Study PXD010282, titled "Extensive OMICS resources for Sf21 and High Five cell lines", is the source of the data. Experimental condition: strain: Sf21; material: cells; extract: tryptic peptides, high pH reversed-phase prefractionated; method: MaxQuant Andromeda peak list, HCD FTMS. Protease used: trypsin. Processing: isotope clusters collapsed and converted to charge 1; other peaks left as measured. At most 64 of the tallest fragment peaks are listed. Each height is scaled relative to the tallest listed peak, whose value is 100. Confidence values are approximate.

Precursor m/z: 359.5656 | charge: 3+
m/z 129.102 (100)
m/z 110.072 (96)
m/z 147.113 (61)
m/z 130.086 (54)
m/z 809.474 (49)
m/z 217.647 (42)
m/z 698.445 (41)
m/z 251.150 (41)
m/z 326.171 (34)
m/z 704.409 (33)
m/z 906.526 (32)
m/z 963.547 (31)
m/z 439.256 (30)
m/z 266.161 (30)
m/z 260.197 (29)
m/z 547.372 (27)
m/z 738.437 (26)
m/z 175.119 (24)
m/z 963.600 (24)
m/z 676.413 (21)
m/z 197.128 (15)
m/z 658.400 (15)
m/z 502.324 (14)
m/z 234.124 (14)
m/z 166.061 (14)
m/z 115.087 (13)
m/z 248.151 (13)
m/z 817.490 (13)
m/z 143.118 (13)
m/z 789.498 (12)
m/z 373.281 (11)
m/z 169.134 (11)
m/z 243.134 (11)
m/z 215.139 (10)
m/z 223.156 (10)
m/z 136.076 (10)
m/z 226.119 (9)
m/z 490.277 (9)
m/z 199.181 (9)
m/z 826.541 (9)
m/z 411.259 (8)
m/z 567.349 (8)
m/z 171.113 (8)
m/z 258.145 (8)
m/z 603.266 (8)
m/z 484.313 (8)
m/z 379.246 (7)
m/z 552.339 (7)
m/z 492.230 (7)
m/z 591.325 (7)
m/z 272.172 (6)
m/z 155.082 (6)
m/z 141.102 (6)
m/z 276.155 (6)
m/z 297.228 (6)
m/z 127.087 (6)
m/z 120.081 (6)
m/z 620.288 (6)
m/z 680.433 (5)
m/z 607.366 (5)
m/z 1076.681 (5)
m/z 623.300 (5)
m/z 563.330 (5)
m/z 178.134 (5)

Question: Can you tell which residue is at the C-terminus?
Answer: K, lysine.

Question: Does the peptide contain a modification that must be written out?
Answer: No.

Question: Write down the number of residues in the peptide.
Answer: Its length is 9 residues.

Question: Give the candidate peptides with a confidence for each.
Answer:
  LHKPVEIIK (confidence 0.99)

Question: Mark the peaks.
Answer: y1-H2O = 129.10, imm H = 110.07, y1 = 147.11, y1-NH3 = 130.09, y6 = 698.45, b2 = 251.15, internal-PVE = 326.17, b6 = 704.41, internal-PVEI = 439.26, y2 = 260.20, y8 = 963.60, a6 = 676.41, y4 = 502.32, b7 = 817.49, a7 = 789.50, y3 = 373.28, a2 = 223.16, y7 = 826.54, y4-H2O = 484.31, b3 = 379.25, internal-PVEII = 552.34, y6-H2O = 680.43, prec = 1076.68

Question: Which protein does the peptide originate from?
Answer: Phosphatidate cytidylyltransferase, mitochondrial (SFRICE_004177, A0A2H1WXJ5, Spodoptera frugiperda), residues 142 to 150; the same sequence is also encoded elsewhere (other genes: 2).

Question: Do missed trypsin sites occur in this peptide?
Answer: Count: 0.